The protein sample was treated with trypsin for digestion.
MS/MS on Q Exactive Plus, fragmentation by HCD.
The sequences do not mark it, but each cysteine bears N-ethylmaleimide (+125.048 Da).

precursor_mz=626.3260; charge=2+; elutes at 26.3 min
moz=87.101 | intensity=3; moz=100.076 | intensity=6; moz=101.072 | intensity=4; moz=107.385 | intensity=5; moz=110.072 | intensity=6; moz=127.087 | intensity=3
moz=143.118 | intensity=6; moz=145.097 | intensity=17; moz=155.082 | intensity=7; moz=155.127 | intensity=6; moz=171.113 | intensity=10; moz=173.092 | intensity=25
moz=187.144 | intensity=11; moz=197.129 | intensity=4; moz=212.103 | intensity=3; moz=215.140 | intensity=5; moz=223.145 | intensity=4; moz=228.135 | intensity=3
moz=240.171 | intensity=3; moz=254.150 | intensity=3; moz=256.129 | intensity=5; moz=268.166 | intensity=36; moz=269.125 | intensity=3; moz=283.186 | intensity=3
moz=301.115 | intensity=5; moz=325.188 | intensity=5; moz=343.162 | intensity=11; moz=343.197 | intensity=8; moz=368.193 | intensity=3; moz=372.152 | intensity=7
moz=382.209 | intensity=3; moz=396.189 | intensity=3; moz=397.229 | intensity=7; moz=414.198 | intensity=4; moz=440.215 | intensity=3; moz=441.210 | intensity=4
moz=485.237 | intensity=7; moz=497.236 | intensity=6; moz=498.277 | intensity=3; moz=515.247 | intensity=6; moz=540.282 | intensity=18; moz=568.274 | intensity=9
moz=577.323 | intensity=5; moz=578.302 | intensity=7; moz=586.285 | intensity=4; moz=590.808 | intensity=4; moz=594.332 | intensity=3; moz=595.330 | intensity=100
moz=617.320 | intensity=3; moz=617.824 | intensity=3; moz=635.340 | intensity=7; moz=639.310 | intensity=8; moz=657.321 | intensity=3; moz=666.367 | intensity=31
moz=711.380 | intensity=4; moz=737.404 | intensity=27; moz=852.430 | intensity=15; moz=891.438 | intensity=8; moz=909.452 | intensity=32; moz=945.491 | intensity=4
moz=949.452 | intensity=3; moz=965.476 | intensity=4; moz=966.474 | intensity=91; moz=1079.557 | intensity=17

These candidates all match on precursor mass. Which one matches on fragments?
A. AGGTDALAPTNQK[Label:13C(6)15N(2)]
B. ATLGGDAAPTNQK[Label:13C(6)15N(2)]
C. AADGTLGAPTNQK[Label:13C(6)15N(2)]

Choose B, ATLGGDAAPTNQK[Label:13C(6)15N(2)]. Looking at matched b and y ions, we get 9 for A, 18 for B and 9 for C.

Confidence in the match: 99%
Fragment annotation: 155.13: y1; 283.19: y2; 397.23: y3; 498.28: y4; 595.33: y5; 666.37: y6; 737.40: y7; 852.43: y8; 909.45: y9; 966.47: y10; 1079.56: y11; 540.28: y11++; 590.81: y12++; 173.09: b2; 343.20: b4; 515.25: b6; 586.29: b7; 657.32: b8; 577.32: y5-H2O; 578.30: y5-NH3; 891.44: y9-H2O; 949.45: y10-NH3; 155.08: b2-H2O; 268.17: b3-H2O; 325.19: b4-H2O; 382.21: b5-H2O; 497.24: b6-H2O; 568.27: b7-H2O; 639.31: b8-H2O; 145.10: a2; 617.32: precursor-H2O++; 143.12: LG-CO internal; 171.11: LG internal; 187.14: TL-CO internal; 197.13: TL-H2O internal; 215.14: TL internal; 228.14: LGG internal; 301.12: GGDA internal; 343.16: LGGD internal; 441.21: PTNQ internal; 101.07: Q immonium; 617.82: precursor-H2O++ 13C